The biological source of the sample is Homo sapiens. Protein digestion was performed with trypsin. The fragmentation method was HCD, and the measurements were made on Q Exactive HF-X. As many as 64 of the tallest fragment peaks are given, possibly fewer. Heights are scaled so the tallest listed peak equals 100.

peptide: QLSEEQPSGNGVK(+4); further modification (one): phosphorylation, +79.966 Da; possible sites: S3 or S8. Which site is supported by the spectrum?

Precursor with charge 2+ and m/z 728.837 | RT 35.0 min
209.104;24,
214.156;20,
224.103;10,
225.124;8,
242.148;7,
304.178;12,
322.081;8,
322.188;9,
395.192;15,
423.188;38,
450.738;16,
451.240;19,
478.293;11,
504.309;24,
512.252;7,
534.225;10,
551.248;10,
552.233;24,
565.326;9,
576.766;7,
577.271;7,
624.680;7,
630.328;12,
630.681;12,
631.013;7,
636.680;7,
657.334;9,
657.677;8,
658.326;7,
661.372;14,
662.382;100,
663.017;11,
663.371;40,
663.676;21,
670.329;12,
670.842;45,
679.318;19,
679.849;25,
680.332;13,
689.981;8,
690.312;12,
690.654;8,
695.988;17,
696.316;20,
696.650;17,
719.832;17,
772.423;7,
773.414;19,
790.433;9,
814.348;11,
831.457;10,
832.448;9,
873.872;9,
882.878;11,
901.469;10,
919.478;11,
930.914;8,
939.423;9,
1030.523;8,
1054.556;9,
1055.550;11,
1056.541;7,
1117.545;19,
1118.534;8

For y6 at 565.326, y7 at 662.382 and y9 at 919.478, S3 gives a match and placement on S8 gives none. Localized to S3: QLS(ph)EEQPSGNGVK(+4).

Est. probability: 0.99
Matched peaks: 662.382 y7 | 679.849 precursor-H3PO4^2 | 214.156 a2 | 773.414 y8-NH3 | 1117.545 y11-H3PO4 | 451.240 y9-H2O^2 | 719.832 precursor-H2O^2 | 919.478 y9 | 478.293 y5 | 901.469 y9-H2O | 565.326 y6 | 790.433 y8 | 1030.523 y10-H2O | 225.124 b2-NH3 | 772.423 y8-H2O | 242.148 b2